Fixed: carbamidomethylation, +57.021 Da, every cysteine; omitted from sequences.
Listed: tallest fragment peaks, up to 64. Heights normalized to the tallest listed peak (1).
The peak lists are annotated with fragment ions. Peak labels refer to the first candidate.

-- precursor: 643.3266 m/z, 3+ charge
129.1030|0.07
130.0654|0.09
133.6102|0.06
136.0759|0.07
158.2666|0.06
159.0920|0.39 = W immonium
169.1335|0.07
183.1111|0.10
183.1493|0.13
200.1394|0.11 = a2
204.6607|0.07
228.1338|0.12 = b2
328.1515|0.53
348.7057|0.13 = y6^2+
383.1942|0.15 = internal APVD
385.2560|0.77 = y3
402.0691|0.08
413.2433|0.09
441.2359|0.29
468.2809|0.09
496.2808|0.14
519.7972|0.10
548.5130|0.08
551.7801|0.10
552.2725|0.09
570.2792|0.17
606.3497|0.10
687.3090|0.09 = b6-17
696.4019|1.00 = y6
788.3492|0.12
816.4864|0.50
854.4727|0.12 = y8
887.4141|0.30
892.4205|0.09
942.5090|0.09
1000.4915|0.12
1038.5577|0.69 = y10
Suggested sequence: LNTFNNWPSSAPVDPIR (prob. 90%)
Chemical formula: C87H130N24O26
Mass error: -0.4 ppm
Share of listed intensity explained: 48%
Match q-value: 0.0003
Observed mass: 1926.958 Da

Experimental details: The study covers Spodoptera frugiperda and Trichoplusia ni. Recorded for this sample: strain: High Five; material: cells; extract: tryptic peptides, high pH reversed-phase prefractionated; method: MaxQuant Andromeda peak list, HCD FTMS. For digestion, trypsin was used. Fragment peaks have been charge-reduced to 1+ wherever their charge could be determined.